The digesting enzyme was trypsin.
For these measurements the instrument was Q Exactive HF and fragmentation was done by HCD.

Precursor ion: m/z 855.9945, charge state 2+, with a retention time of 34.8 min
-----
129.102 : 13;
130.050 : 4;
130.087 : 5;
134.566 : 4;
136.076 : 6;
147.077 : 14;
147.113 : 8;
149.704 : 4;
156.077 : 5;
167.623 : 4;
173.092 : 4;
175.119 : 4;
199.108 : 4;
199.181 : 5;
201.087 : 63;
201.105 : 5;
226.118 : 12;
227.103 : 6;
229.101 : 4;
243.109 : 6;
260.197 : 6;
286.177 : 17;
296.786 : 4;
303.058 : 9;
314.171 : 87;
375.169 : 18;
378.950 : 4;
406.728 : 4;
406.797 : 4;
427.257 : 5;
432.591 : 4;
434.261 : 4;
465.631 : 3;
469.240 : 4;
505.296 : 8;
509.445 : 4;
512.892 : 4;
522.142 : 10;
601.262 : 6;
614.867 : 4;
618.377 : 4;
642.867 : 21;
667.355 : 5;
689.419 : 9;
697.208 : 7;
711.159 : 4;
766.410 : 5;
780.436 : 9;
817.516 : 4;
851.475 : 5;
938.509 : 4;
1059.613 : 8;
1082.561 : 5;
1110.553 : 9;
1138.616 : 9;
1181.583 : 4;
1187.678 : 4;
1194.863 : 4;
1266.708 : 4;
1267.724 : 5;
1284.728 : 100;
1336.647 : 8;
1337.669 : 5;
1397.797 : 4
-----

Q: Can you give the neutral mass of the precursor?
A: 1709.974 Da, the result of (m/z minus 1.00728) times 2.

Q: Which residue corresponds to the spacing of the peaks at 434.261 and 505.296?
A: The gap amounts to 71.035; the matching residue is alanine (A) at residue mass 71.037.

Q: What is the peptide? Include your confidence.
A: AEIIPQNQKAIASSLK, 0.99

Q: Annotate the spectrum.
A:
- y1, 147.113
- y2, 260.197
- y4, 434.261
- y5, 505.296
- y6, 618.377
- y7, 689.419
- y8, 817.516
- y10, 1059.613
- y11, 1187.678
- y12, 1284.728
- y12^2, 642.867
- b2, 201.087
- b3, 314.171
- b4, 427.257
- b7, 766.410
- y1-H2O, 129.102
- y1-NH3, 130.087
- y12-H2O, 1266.708
- a2, 173.092
- a3, 286.177
- int(PQ), 226.118
- int(QN), 243.109
- int(PQNQKA), 667.355

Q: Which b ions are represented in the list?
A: b2, b3, b4 and b7.

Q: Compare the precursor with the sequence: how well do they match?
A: The calculated m/z equals 855.9911; accordingly, the error equals +4.0 ppm.

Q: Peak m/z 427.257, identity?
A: The annotation at m/z 427.257 is b4, which stands for the first 4 residues (AEII), charge 1+.